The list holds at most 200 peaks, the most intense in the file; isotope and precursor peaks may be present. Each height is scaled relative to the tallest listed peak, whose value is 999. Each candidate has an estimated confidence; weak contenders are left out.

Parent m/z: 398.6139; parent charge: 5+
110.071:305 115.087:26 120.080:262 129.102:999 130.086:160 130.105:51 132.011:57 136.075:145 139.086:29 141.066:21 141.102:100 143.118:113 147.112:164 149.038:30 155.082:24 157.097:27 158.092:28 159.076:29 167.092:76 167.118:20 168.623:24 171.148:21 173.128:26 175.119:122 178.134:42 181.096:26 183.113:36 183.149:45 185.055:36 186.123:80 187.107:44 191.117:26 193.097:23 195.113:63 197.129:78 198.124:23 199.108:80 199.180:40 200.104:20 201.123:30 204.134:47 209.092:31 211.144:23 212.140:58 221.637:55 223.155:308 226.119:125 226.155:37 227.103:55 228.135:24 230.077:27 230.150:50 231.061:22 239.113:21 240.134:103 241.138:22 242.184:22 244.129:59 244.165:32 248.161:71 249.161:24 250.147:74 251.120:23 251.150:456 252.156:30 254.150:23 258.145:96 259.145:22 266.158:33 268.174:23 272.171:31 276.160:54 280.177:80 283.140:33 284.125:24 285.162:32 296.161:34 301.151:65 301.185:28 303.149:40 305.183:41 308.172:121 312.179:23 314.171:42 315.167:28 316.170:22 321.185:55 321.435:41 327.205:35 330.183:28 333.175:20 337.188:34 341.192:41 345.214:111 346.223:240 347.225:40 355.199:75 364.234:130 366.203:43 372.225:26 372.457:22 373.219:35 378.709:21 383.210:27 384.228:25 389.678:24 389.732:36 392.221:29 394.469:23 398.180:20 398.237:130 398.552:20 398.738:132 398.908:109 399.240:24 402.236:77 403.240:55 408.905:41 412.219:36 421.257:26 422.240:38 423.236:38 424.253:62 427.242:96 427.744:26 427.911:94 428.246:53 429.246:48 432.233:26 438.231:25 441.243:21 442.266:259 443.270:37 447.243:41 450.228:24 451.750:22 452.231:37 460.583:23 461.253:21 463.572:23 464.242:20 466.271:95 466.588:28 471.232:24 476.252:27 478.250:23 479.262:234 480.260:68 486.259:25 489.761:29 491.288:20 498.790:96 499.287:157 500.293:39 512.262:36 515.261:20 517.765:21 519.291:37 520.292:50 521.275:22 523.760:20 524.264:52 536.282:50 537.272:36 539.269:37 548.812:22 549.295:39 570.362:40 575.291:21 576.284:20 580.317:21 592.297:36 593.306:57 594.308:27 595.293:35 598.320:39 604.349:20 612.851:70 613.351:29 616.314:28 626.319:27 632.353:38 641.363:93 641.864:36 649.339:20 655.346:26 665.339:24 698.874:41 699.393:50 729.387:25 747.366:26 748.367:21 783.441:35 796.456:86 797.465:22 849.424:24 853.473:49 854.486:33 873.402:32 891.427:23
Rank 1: HLLDNDGK(+57.02)DKPEKPPTK (very low, 25%); else HLLDNDGKDKPE(+57.02)KPPTK (very low, 25%); else HLLDND(+57.02)GKDKPEKPPTK (very low, 10%); else HLLDNDGKD(+57.02)KPEKPPTK (very low, 10%)
The peaks do not settle the modification site.
Ion assignments (top candidate):
m/z 110.071: imm. H
m/z 129.102: y1-H2O
m/z 130.086: y1-NH3
m/z 130.105: y1-H2O iso1
m/z 147.112: y1
m/z 221.637: y4^2
m/z 223.155: a2
m/z 230.150: y2-H2O
m/z 240.134: b4^2
m/z 248.161: y2
m/z 251.150: b2
m/z 252.156: b2 iso1
m/z 266.158: y7^3
m/z 296.161: PPT internal
m/z 327.205: y3-H2O
m/z 337.188: KPE-H2O internal
m/z 345.214: y3
m/z 346.223: b3-H2O
m/z 347.225: b3-H2O iso1
m/z 355.199: KPE internal
m/z 364.234: b3
m/z 408.905: y10^3
m/z 424.253: y4-H2O
m/z 427.911: y11^3
m/z 428.246: y11^3 iso1
m/z 429.246: K(+57.02)DK internal
m/z 442.266: y4
m/z 443.270: y4 iso1
m/z 461.253: b4-H2O
m/z 479.262: b4
m/z 520.292: y9^2
m/z 570.362: y5
m/z 575.291: b5-H2O
m/z 576.284: b5-NH3
m/z 593.306: b5
m/z 594.308: b5 iso1
m/z 612.851: y10^2
m/z 613.351: y10^2 iso1
m/z 632.353: y11-H2O^2
m/z 641.363: y11^2
m/z 641.864: y11^2 iso1
m/z 698.874: y12^2
m/z 796.456: y7
m/z 797.465: y7 iso1

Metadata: Sampled organism(s): Mus musculus. Recorded for this sample: material: keratinocytes; genotype: Cre-inducible TurboID-MAP3K1 transgenic. Digestion: trypsin. The instrument in this experiment was Orbitrap Eclipse; ions were fragmented by HCD.